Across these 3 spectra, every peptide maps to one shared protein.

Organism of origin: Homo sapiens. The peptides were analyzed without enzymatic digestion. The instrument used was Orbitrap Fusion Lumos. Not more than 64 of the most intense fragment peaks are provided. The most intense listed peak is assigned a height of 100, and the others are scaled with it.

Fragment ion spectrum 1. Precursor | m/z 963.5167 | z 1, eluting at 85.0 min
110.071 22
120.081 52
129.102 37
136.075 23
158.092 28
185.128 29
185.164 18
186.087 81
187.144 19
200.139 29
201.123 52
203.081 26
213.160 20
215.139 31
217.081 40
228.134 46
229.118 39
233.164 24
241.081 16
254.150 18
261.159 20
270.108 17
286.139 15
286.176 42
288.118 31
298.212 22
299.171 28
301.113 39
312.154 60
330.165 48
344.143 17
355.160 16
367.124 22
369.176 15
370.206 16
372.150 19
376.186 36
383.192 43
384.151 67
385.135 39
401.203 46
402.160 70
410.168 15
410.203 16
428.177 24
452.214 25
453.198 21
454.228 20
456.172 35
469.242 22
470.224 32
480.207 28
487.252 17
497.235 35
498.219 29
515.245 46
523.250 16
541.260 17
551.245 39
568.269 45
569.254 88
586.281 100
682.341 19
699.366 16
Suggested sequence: NADTLALVF, probability 99%
Annotation:
120.081  Imm-F
158.092  a2
186.087  b2
270.108  internal ADT-H2O
286.176  internal TLA
288.118  internal ADT
298.212  internal LAL
301.113  b3
312.154  internal DTL-H2O
330.165  internal DTL
384.151  b4-H2O
385.135  b4-NH3
401.203  internal ADTL
402.160  b4
487.252  a5
497.235  b5-H2O
498.219  b5-NH3
515.245  b5
568.269  b6-H2O
569.254  b6-NH3
586.281  b6
682.341  b7-NH3
699.366  b7

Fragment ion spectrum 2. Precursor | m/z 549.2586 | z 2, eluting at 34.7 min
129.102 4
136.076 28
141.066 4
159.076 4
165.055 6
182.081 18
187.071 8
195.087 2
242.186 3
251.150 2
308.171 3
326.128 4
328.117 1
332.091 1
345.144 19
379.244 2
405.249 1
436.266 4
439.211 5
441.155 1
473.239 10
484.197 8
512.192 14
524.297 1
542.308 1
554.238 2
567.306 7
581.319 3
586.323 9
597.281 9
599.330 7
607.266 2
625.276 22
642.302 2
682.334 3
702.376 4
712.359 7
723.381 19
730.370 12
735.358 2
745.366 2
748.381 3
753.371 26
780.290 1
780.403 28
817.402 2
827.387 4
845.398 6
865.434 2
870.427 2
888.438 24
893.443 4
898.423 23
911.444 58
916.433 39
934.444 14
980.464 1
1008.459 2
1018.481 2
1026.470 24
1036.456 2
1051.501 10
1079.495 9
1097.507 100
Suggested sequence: ADMGHLKYY, probability 99%
Annotation:
136.076  Imm-Y
159.076  a2
182.081  y1
187.071  b2
195.087  internal GH
242.186  internal LK
251.150  internal HL
308.171  internal GHL
326.128  internal MGH
345.144  y2
379.244  internal HLK
405.249  internal LKY
436.266  internal GHLK
439.211  internal MGHL
441.155  internal DMGH
473.239  y3
484.197  a5
512.192  b5
542.308  internal HLKY
586.323  y4
597.281  a6
607.266  b6-H2O
625.276  b6
723.381  y5
735.358  b7-H2O
753.371  b7
780.403  y6
888.438  a8
898.423  b8-H2O
911.444  y7
916.433  b8
1008.459  y8-H2O
1026.470  y8
1097.507  prec

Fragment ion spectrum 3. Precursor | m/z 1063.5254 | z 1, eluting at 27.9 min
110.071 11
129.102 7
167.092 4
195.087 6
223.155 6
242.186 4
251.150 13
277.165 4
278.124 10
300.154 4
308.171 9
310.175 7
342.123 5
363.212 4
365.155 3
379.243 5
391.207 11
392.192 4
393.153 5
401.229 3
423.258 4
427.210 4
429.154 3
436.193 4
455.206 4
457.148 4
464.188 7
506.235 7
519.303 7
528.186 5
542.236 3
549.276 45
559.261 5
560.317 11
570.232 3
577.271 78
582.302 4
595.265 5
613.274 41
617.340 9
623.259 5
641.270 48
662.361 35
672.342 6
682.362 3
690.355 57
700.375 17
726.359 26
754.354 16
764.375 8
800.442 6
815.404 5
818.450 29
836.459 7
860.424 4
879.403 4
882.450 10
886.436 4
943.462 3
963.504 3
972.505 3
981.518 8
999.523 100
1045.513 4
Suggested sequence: IADM(+15.99)GHLKY, probability 99%
Annotation:
110.071  Imm-H
300.154  b3
310.175  y2
423.258  y3
560.317  y4
577.271  b6-CH4SO
613.274  a6
617.340  y5
623.259  b6-H2O
641.270  b6
690.355  b7-CH4SO
700.375  y6-CH4SO
726.359  a7
754.354  b7
764.375  y6
815.404  y7-CH4SO
818.450  b8-CH4SO
879.403  y7
882.450  b8
886.436  y8-CH4SO
999.523  prec-CH4SO
1045.513  prec-H2O

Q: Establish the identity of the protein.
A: Proliferating cell nuclear antigen (PCNA, P12004).

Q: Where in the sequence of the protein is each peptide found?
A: NADTLALVF (95-103), IADMGHLKY (241-249), ADMGHLKYY (242-250).

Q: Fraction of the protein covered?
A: 19 out of 261 residues (7%).